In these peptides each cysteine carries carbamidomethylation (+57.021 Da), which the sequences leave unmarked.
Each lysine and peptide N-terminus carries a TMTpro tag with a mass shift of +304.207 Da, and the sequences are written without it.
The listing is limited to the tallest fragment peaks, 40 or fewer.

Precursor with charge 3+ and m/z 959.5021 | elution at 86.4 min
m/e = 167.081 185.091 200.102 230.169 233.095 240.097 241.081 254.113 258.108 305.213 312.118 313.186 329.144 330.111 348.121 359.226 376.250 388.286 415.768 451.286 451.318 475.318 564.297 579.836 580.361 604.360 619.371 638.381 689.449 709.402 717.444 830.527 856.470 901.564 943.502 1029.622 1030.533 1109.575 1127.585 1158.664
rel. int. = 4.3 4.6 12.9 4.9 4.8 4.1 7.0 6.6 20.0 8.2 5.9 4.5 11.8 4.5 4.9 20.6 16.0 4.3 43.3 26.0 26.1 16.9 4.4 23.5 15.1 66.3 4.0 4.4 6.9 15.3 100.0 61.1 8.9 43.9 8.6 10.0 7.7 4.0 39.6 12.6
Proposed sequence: AVEILAQEMMTDLPSSFEEK 99%
Modifications: only the fixed ones
Elemental formula: C114[13C]14H208N24[15N]4O41S2
From protein: Sterol carrier protein 2 (SCP2, P22307)
Precursor neutral mass: 2875.484 Da
What each peak is:
451.318  y1
580.361  y2
709.402  y3
856.470  y4
943.502  y5
1030.533  y6
1127.585  y7
564.297  y7(2+)
376.250  b1
475.318  b2
604.360  b3
717.444  b4
830.527  b5
901.564  b6
1029.622  b7
1158.664  b8
1109.575  y7-H2O
689.449  a4
167.081  internal PS-H2O
185.091  internal PS
200.102  internal AQ
233.095  internal MT
240.097  internal QE-H2O
258.108  internal QE
313.186  internal LAQ
329.144  internal AQE
330.111  internal MTD-H2O
348.121  internal MTD
305.213  whole tag

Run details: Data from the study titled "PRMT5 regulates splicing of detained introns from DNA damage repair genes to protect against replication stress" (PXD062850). Organism of origin: Homo sapiens. The study asks why Merkel cell carcinoma cells are sensitive to PRMT5 inhibition. Cells were treated with a PRMT5 inhibitor for 4, 8 or 12 days and profiled by multiplexed TMT proteomics, alongside CRISPR screening and transcriptome analysis of detained intron splicing. Experimental condition: material: Merkel cell carcinoma cells. Protease used: trypsin. Acquisition: HCD on Orbitrap Eclipse.